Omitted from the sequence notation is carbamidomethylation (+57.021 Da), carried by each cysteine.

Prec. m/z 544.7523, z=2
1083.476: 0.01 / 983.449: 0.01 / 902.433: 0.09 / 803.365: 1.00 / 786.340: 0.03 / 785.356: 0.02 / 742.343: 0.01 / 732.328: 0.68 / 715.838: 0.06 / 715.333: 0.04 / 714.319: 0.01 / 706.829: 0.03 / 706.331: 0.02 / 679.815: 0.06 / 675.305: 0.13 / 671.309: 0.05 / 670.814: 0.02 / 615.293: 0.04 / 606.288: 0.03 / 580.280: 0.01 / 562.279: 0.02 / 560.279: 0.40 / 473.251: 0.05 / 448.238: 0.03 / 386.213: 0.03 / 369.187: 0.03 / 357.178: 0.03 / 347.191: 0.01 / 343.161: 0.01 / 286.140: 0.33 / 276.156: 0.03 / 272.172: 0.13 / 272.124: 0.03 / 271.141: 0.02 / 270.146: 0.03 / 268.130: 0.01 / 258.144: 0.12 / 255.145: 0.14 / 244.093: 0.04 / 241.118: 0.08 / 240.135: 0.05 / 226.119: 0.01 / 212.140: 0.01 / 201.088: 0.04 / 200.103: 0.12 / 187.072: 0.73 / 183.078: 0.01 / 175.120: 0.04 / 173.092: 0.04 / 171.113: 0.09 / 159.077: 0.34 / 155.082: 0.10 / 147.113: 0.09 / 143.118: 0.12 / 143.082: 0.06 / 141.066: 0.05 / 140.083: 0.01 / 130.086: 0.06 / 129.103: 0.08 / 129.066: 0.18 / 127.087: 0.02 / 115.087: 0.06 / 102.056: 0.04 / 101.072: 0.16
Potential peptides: {"DAVAGDSSNPR": 0.99}
Formula: C42H69N15O19 | Precursor error: +0.6 ppm | Matched intensity: 77% | Cleavages seen: 9 of 10 | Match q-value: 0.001 | Protein match: Uncharacterized protein (D9Q98_002316, A0A9D4TW54) | Residues: 46-56 | Taxon: Chlorella vulgaris | Observed mass: 1087.490 Da | Residues the ladder does not order: D1-A2
Marked peaks:
y1: 175.120
y2: 272.172
y3: 386.213
y4: 473.251
y5: 560.279
y6: 675.305
y7: 732.328
y8: 803.365
y9: 902.433
b2: 187.072
b3: 286.140
b4: 357.178
y2-NH3: 255.145
y3-NH3: 369.187
y7-H2O: 714.319
y8-H2O: 785.356
y8-NH3: 786.340
b3-H2O: 268.130
a2: 159.077
a3: 258.144
internal AG-CO: 101.072
internal AG: 129.066
internal AV-CO: 143.118
internal AV: 171.113
internal AGD: 244.093
internal VAGD: 343.161

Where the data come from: Taxonomy: Chlorella vulgaris. Experimental condition: material: whole cells; treatment: spark discharge; extract: pellet; time: directly processed. The digest was prepared with trypsin. Note that the data were acquired on Q Exactive with HCD fragmentation.